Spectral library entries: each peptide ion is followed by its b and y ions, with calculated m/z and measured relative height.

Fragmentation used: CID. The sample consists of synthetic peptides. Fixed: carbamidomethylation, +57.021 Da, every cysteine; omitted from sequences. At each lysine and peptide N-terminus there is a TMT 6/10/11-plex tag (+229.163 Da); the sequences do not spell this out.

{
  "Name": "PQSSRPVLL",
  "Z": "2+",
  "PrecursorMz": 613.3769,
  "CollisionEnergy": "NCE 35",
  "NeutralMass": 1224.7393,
  "x": [245.186,344.254,386.240,393.227,441.307,491.288,547.830,785.447,981.568,1094.652],
  "intensity": [40,40,40,40,90,719,999,50,200,20],
  "assignment": ["y2","y3","y7^2+","b5^2+","y4","b7^2+","b8^2+","b5","b7","b8"]
}

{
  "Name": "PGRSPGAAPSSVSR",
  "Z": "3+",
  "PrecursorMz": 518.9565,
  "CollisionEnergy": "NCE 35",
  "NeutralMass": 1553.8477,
  "x": [175.119,262.151,270.676,314.192,316.672,352.190,361.219,384.244,387.709,391.230,426.748,448.251,462.267,464.746,508.262,510.793,535.283,540.346,554.309,586.313,597.825,614.823,627.378,632.336,647.359,690.875,703.373,774.410,831.432,852.489,923.526,928.485,1015.517],
  "intensity": [145,39,329,223,184,26,39,118,53,79,184,421,329,66,39,79,237,79,118,26,802,118,13,999,513,579,210,79,66,53,105,276,79],
  "assignment": ["y1","y2","b3^2+","b4^2+","y6^2+","y7^2+","y3","b2","y8^2+","b6^2+","b7^2+","y4","b8^2+","y10^2+","y11^2+","b9^2+","y5","b3","b10^2+","y12^2+","b11^2+","y13^2+","b4","y6","b12^2+","b13^2+","y7","y8","y9","b7","b8","y10","y11"]
}

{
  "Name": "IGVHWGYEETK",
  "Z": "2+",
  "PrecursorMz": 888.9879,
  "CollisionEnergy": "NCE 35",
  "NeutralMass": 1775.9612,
  "x": [343.254,376.276,400.276,477.323,478.250,499.344,521.787,571.290,606.366,636.403,639.819,701.354,717.864,735.409,822.482,879.504,898.472,955.493,1042.567,1141.573,1171.610,1278.632,1300.652,1377.700,1401.700,1434.721],
  "intensity": [90,330,480,250,80,549,10,529,200,539,90,100,110,160,360,969,100,999,80,669,160,639,200,50,110,210],
  "assignment": ["b1","y1","b2","y2","y6^2+","b3","b7^2+","y7^2+","y3","b4","y8^2+","b10^2+","y10^2+","y4","b5","b6","y5","y6","b7","y7","b8","y8","b9","y9","b10","y10"]
}

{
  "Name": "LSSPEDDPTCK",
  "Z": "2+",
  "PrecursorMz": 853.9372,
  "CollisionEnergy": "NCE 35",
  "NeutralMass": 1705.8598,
  "x": [343.254,376.276,430.286,517.318,536.306,595.782,637.354,734.407,743.414,858.441,964.461,973.468,1190.556,1277.588,1331.599,1364.620],
  "intensity": [60,30,60,100,30,10,20,999,50,130,30,589,110,30,10,60],
  "assignment": ["b1","y1","b2","b3","y2","y8^2+","y3","y4","b5","b6","y6","b7","y8","y9","b10","y10"]
}

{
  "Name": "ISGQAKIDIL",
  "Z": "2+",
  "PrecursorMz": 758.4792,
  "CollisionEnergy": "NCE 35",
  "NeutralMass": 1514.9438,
  "x": [343.254,430.286,522.334,578.876,587.356,615.366,636.390,686.403,692.932,830.555,901.592,1086.672,1173.704],
  "intensity": [40,10,60,50,20,20,999,10,190,10,20,20,60],
  "assignment": ["b1","b2","b6^2+","b7^2+","y9^2+","b4","b8^2+","b5","b9^2+","y5","y6","y8","y9"]
}

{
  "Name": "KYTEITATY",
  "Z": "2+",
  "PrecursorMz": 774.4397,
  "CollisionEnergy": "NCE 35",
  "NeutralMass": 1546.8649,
  "x": [283.129,490.794,547.337,587.428,597.860,633.379,683.903,697.340,750.491,851.539,980.582,1093.666,1194.714,1265.751],
  "intensity": [30,360,270,40,709,999,729,20,20,20,80,120,50,50],
  "assignment": ["y2","b4^2+","b5^2+","b1","b6^2+","b7^2+","b8^2+","y6","b2","b3","b4","b5","b6","b7"]
}

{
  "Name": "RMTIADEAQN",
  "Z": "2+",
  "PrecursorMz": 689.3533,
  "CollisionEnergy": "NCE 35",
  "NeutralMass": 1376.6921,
  "x": [261.119,332.156,386.271,401.744,459.257,461.199,517.312,523.779,559.297,576.226,618.359,623.327,647.263,731.444,760.347,802.481,917.508,1046.550,1117.587,1245.646],
  "intensity": [20,10,30,20,999,40,10,290,180,10,20,909,10,50,20,50,250,50,110,20],
  "assignment": ["y2","y3","b1","b5^2+","b6^2+","y4","b2","b7^2+","b8^2+","y5","b3","b9^2+","y6","b4","y7","b5","b6","b7","b8","b9"]
}